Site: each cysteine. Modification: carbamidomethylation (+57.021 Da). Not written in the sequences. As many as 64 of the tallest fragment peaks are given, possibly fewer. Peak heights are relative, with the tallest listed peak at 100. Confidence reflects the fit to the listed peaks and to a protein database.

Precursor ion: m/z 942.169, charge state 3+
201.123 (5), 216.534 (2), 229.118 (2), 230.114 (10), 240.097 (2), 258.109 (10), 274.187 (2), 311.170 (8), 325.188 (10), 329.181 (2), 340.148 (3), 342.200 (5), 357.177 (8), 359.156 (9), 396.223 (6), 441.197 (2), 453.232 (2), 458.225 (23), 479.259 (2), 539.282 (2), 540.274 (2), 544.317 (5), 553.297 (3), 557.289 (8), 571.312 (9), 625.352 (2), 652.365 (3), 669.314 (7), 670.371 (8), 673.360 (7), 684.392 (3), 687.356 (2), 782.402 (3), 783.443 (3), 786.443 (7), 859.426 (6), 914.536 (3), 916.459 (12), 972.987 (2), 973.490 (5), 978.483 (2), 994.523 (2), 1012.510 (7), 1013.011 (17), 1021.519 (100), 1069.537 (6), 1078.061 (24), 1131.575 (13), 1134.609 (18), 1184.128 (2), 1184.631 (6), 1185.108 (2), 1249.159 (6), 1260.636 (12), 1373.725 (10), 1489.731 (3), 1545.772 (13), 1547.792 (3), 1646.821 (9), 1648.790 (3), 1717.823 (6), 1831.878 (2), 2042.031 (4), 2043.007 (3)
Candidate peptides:
1. VTQEVLLPLNATGDIEGCKLENGVVR (prob. 0.99)
PTMs: only the fixed ones; Calculated mass: 2823.4800 Da; Backbone bonds with an ion: 19 of 25; Precursor neutral mass: 2823.485 Da
Identified fragments: 1021.519 is y19++ | 1078.061 is y20++ | 458.225 is b4 | 1134.609 is y21++ | 1013.011 is y19-NH3++ | 1131.575 is y10 | 1545.772 is y14 | 1260.636 is y11 | 916.459 is y17++ | 258.109 is internal QE | 325.188 is internal PLN | 1373.725 is y12 | 230.114 is internal TQ | 359.156 is internal TQE | 1646.821 is y15 | 357.177 is internal QEV | 311.170 is b3-H2O | 670.371 is b6 | 557.289 is b5 | 1012.510 is y19-H2O++ | 673.360 is y6 | 786.443 is y7 | 1717.823 is y16 | 859.426 is y16++ | 396.223 is internal PLNA | 1069.537 is y20-NH3++ | 544.317 is y5 | 201.123 is b2 | 342.200 is internal EVL | 2042.031 is y19 | 914.536 is y8 | 652.365 is b6-H2O | 539.282 is b5-H2O | 1831.878 is y17 | 229.118 is internal EV | 1184.128 is y22++ | 240.097 is internal QE-H2O | 972.987 is y18++ | 441.197 is b4-NH3 | 540.274 is b5-NH3 | 274.187 is y2 | 329.181 is b3 | 687.356 is y12++

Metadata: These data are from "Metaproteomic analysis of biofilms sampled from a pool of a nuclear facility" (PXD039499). Bead-beating extraction, short SDS-PAGE band, reduction and alkylation, trypsin digestion; nanoLC on C18, 60 min gradient, Q Exactive HF data-dependent top20. Sample conditions: organism: biofilm bacterial community (Sphingomonas, Caulobacter, Acidovorax); material: biofilm scraped from pool wall; setting: storage pool for radioactive materials in a nuclear facility. The digesting enzyme was trypsin. The measurements were made on Q Exactive HF.